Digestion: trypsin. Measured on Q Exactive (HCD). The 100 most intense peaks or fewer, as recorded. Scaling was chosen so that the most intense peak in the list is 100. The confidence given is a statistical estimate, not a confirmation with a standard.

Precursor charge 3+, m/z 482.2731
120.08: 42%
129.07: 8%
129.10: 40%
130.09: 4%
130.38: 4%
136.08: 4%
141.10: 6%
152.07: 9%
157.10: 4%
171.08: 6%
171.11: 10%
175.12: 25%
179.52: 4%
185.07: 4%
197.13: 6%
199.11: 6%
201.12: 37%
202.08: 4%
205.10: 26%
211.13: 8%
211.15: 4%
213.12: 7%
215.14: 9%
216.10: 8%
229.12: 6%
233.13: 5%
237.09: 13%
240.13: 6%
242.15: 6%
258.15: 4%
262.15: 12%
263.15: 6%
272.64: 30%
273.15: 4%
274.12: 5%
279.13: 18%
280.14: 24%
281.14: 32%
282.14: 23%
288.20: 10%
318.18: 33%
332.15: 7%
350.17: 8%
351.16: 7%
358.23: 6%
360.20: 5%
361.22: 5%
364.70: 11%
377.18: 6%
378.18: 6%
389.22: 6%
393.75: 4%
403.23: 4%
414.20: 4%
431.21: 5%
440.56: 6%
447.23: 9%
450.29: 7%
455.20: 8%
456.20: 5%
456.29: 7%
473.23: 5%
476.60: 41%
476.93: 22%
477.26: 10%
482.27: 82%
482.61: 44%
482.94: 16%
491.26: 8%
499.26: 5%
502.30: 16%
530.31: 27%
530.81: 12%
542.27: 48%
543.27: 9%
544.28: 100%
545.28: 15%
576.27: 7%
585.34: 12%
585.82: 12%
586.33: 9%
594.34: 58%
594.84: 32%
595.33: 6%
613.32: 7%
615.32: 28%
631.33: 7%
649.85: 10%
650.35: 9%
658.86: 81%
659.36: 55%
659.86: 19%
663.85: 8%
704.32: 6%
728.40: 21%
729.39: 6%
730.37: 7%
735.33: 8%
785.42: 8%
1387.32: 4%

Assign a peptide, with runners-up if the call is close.
KEQC(+57.02)LALGTRLR, 0.99

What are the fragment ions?
y1 at 175.12, b2-H2O at 240.13, int ALG at 242.15, b2 at 258.15, y2 at 288.20, y6++ at 358.23, y7++ at 393.75, y8++ at 450.29, prec-NH3+++ at 476.60, prec-NH3+++ iso1 at 476.93, prec-NH3+++ iso2 at 477.26, prec+++ at 482.27, prec+++ iso1 at 482.61, prec+++ iso2 at 482.94, y9++ at 530.31, y9++ iso1 at 530.81, y5-NH3 at 585.34, y10-NH3++ at 585.82, y10++ at 594.34, y10++ iso1 at 594.84, y11-H2O++ at 649.85, y11-H2O++ iso1 at 650.35, y11++ at 658.86, y11++ iso1 at 659.36, y11++ iso2 at 659.86